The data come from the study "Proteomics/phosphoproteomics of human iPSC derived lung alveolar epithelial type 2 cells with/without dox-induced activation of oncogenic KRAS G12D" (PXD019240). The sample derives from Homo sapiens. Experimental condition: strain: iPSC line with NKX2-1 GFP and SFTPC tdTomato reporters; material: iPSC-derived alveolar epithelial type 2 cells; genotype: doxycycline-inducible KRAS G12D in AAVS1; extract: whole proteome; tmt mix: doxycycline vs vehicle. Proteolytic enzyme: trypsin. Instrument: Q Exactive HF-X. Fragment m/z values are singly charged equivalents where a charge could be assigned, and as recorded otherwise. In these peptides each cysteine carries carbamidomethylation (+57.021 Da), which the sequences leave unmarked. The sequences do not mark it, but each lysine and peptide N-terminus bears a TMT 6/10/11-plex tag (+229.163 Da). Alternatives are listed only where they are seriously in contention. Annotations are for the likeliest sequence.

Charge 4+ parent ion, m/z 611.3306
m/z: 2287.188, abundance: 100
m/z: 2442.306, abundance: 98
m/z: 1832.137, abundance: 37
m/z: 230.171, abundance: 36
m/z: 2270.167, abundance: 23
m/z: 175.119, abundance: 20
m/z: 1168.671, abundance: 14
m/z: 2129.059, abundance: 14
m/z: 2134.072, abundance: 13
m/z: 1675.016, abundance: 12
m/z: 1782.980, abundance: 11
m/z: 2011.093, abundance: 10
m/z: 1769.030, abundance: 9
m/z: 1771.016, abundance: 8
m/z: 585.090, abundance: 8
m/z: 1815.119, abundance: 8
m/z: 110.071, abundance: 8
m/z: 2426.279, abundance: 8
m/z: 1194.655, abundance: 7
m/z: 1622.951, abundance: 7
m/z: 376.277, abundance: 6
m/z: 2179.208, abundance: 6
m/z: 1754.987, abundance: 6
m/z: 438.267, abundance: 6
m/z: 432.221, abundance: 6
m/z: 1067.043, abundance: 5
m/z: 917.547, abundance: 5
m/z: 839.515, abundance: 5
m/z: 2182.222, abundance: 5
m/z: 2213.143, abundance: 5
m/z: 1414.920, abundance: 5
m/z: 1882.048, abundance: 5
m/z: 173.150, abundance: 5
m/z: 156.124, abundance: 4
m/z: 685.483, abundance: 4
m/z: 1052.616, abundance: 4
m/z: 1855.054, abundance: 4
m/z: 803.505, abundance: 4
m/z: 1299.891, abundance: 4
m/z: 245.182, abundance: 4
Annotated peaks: 175.12 -> y1 +R, 432.22 -> y3 +QE, 803.51 -> b3 +SKE, 917.55 -> b4 +N, 1194.66 -> b6 +YN, 1622.95 -> b8 +AK, 1782.98 -> b9 +C, 1882.05 -> b10 +V, 2011.09 -> b11 +E, 1754.99 -> a9, 2442.31 -> p, 230.17 -> cleaved tag
Proposed sequence: SKENYNAKCVEQER
ID confidence: fairly confident, 90%
Chemical formula: C95[13C]12H175N26[15N]3O33S; Theoretical neutral mass: 2441.2941 Da; Intensity explained: 39%; Backbone bonds with an ion: 8 of 13; From protein: F-BAR domain only protein 2 (FCHO2, Q0JRZ9); Location: 139-152; Species: Homo sapiens; Precursor neutral mass: 2441.293 Da